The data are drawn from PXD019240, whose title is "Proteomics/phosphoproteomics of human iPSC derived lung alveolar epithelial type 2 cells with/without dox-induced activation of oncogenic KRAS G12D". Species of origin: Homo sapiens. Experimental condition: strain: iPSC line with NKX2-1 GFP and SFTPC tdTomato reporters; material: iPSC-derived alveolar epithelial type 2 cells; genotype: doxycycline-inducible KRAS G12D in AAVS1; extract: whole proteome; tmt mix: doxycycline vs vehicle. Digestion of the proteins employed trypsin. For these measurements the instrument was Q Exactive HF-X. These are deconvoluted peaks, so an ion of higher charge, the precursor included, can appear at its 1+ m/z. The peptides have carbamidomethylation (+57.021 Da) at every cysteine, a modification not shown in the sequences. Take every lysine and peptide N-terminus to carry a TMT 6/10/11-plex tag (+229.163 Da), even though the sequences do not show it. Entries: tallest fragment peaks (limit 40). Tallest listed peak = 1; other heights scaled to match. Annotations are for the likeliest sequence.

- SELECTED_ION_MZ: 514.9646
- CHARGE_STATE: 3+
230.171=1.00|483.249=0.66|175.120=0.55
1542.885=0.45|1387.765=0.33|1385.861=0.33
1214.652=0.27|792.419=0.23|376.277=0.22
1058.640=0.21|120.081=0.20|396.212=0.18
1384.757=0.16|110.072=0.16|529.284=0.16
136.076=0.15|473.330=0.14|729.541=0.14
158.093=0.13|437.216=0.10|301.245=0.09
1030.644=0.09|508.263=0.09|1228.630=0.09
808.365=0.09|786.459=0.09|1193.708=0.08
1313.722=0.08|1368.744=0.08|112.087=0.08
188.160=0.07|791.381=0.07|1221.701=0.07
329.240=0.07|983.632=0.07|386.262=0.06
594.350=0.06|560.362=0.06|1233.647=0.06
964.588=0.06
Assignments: y1 +R at 175.120; y10 at 1214.652; b1 +V at 329.240; b2 +G at 386.262; b8 at 1058.640; b9 +Y at 1221.701; y1-NH3 at 158.093; a1 at 301.245; a8 at 1030.644; a9 at 1193.708; precursor at 1542.885; imm. R-NH3 at 112.087; imm. F at 120.081; imm. Y at 136.076; whole tag at 230.171
What it could be:
1) VGGGGGSKYFR [secure]
Modifications: only the fixed ones
Precursor mass error: -0.0 ppm
Matched intensity: 48%
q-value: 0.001
Order taken from the database: G3-K8